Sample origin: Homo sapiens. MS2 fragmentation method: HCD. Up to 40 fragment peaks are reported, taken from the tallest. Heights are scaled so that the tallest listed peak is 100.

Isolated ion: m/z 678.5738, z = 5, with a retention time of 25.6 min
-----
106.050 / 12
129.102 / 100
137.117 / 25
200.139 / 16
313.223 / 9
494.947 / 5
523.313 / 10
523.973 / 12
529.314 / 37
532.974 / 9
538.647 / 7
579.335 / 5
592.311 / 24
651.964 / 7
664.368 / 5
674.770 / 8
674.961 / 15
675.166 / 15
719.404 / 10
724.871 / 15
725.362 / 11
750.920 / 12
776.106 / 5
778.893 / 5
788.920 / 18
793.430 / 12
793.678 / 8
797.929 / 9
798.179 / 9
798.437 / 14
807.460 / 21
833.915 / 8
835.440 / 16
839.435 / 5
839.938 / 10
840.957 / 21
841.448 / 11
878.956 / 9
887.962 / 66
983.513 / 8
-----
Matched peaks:
  106.050 y1
  719.404 y6
  724.871 y12^2
  788.920 y13^2
  839.435 y14^2
  887.962 y15^2
  592.311 y15^3
  200.139 b2
  313.223 b3
  579.335 b10^2
  750.920 b13^2
  807.460 b14^2
  538.647 b14^3
  878.956 y15-H2O^2
  674.770 precursor-H2O^5
  674.961 precursor-NH3^5
  675.166 precursor-NH3^5 M+1
  839.938 y14^2 M+1
Best match: AKLKKTETQEKNTLPTKETIEQEKRSEIS picked at isotope +1 (confidence 0.90)
Mods: none
Elemental formula: C144H251N41O52
Theoretical neutral mass: 3386.8257 Da
Cleavages seen: 10 of 28
Measured neutral mass: 3387.833 Da (M+1 peak)
Residues the ladder does not order: A1-K2, K4-E10, K11-T13, E18-E23, K24-I28